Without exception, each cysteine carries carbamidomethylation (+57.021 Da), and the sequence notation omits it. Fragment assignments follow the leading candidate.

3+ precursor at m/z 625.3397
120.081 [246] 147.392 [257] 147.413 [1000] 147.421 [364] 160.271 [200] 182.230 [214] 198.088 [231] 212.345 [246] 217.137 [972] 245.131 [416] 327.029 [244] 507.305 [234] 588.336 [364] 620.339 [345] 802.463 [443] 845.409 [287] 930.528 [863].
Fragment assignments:
a2 217.137
y8 930.528
y7 802.463
b2 245.131
y5 588.336
b8 845.409
Candidate: MLSAVSQQVQTIQEALK - probable
Mods: none
Share of listed intensity explained: 48%
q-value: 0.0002
Neutral mass: 1872.997 Da
Order taken from the database: M1-L2, S3-Q8, T11-I12, Q13-K17

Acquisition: The study covers Spodoptera frugiperda and Trichoplusia ni. Experimental condition: strain: High Five; material: cells; extract: tryptic peptides, high pH reversed-phase prefractionated; method: MaxQuant Andromeda peak list, HCD FTMS. Proteolysis was carried out with trypsin. Where isotope peaks gave a fragment's charge, it was converted to its singly charged m/z.